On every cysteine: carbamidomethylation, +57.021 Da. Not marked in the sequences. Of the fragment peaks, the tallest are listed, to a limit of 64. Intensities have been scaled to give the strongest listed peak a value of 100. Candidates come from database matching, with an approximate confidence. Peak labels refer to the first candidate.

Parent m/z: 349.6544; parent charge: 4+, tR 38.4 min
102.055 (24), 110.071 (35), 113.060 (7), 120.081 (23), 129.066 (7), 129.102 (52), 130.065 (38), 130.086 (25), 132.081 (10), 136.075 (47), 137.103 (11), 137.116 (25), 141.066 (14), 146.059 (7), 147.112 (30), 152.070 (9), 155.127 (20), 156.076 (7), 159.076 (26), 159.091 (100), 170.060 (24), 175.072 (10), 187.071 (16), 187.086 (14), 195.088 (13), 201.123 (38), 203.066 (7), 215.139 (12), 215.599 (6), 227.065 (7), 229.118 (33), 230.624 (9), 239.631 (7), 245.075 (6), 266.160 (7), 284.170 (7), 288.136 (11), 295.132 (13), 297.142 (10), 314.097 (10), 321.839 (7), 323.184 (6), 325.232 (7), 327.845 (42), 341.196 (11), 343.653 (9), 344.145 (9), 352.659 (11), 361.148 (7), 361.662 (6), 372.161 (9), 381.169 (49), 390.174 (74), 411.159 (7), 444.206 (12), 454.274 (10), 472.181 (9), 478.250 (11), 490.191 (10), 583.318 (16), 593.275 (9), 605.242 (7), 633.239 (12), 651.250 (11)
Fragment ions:
mz,ion
147.112,y1 +K
284.170,y2 +H
341.196,y3 +G
478.250,y4 +H
239.631,y4^2
593.275,y5 +D
297.142,y5^2
361.662,y6^2 +E
390.174,y7^2 +G
229.118,b2 +VE
344.145,b3 +N[Deamidated]
129.102,y1-18
130.086,y1-17
266.160,y2-18
323.184,y3-18
288.136,y5-18^2
352.659,y6-18^2
381.169,y7-18^2
201.123,a2
159.076,internal GE-28
175.072,internal N[Deamidated]S-28
187.071,internal GE
195.088,internal HG
203.066,internal N[Deamidated]S
227.065,internal EN[Deamidated]-18
245.075,internal EN[Deamidated]
102.055,imm(E)
110.071,imm(H)
159.091,imm(W)
Ranked matches:
1. VEN[Deamidated]SWGEDHGHK [0.99]
Mods: deamidation on N3; Molecular formula: C59H82N18O22; Share of listed intensity explained: 57%; Organism: Homo sapiens; Observed mass: 1394.588 Da; Order taken from the database: V1-E2, S4-W5

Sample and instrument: Sample species: Homo sapiens. Experimental condition: material: prostate tissue (FFPE radical prostatectomy); extract: whole cell protein extract, SAX fractionated; method: Super-SILAC spike-in reference, Q Exactive. Proteolytic enzyme: trypsin. Fragmentation was carried out by HCD.